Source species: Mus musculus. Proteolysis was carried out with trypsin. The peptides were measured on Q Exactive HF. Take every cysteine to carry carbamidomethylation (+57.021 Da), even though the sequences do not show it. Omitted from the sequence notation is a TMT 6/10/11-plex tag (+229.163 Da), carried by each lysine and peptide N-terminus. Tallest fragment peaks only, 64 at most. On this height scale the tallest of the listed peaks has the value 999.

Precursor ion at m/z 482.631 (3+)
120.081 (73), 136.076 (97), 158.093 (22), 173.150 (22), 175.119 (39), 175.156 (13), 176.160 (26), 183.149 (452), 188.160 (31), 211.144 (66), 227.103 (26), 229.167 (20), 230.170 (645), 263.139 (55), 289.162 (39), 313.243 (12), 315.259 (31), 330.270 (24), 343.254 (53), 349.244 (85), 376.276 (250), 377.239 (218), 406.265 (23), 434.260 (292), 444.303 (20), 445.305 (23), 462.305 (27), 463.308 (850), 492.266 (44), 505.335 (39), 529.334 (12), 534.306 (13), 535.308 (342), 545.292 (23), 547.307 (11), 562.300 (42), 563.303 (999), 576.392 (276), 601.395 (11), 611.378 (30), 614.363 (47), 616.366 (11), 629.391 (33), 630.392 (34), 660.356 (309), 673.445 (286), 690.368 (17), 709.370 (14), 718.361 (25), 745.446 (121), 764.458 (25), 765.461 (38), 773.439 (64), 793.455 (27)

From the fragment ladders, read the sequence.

Neutral precursor mass: 1444.871 Da, from m/z 482.631 at charge 3+.

y series, reading in from the C-terminus, initial value water plus a proton (19.018):
y1 376.276: +357.258 = K(+229.16)
y2 463.308: +87.032 = S
y3 576.392: +113.084 = L/I
y4 673.445: +97.053 = P
Step from the final y ion to the whole peptide (MH+): 772.43 = a gap of unknown composition

The b series goes from the N-terminus, and its starting value is a proton (1.007):
b1 377.239: +376.232 = F with the terminal +229.16
b2 434.260: +57.021 = G
b3 563.303: +129.043 = E
b4 660.356: +97.053 = P
b5 773.439: +113.083 = L/I

The spectrum matches FGEPIPISK, whose calculated mass is 1444.870 Da. The masses do not tell L from I, so that choice is not read from the ladders.

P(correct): 99%
Peaks accounted for:
mz,ion
120.081,immonium F
183.149,int PI-28
211.144,int PI
227.103,int EP
230.170,tag ion
349.244,a1
376.276,y1
377.239,b1
406.265,a2
434.260,b2
463.308,y2
535.308,a3
545.292,b3-18
563.303,b3
576.392,y3
660.356,b4
673.445,y4
745.446,a5
773.439,b5